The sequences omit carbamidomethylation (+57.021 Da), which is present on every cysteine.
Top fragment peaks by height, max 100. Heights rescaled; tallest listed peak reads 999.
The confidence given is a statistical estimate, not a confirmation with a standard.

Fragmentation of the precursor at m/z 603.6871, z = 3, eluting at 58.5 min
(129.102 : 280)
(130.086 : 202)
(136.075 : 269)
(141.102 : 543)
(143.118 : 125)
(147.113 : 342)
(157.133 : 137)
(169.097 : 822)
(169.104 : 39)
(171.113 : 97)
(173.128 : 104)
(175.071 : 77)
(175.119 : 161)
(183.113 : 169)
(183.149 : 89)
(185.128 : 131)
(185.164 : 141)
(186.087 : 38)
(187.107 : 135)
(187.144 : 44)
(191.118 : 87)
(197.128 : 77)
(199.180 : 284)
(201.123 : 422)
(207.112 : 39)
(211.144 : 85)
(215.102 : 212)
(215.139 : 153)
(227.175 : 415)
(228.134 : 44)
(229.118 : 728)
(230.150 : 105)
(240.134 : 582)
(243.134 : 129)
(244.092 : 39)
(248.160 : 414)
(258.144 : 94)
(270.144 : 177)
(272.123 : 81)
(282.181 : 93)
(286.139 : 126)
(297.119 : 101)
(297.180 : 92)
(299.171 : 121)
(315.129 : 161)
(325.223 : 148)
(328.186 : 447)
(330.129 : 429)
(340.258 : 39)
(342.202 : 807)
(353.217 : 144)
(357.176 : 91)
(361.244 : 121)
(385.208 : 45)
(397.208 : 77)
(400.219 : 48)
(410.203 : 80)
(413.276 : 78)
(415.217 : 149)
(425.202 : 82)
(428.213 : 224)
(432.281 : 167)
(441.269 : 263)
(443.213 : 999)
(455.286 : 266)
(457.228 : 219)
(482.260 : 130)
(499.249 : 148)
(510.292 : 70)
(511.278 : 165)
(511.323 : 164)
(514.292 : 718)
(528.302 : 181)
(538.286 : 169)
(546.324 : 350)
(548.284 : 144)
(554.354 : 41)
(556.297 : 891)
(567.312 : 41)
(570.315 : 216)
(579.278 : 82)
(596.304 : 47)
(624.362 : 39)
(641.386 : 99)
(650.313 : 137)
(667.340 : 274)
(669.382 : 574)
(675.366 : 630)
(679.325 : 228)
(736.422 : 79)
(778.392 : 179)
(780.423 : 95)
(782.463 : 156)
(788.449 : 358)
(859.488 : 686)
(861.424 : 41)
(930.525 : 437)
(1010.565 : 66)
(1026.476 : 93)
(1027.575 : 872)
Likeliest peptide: VDVNKLIEEKLGGGPIK [probable]
Modifications: none | Error: -0.7 ppm | Backbone bonds with an ion: 5 of 16 | Taxon: Tepidimicrobium xylanilyticum | Neutral mass: 1808.039 Da | Order not shown by the fragments: V1-D2, V3-N4, K5-L6, E8-I16
Fragment matches:
147.113,y1+
1027.575,y10+
514.292,y10++
215.102,b2+
428.213,b4+
669.382,b6+
129.102,y1-H2O+
130.086,y1-NH3+
624.362,y7-NH3+
410.203,b4-H2O+
270.144,b5-NH3++
187.107,a2+
400.219,a4+

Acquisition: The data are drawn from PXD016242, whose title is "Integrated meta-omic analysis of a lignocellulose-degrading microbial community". Sample details: organism: SEM1b microbial consortium (Ruminiclostridium thermocellum, Coprothermobacter proteolyticus, Methanothermobacter thermautotrophicus and others); material: cells from culture; medium: spruce cellulose medium; time: 18 h. The protease used was trypsin. The fragmentation method was HCD, and the measurements were made on Q Exactive.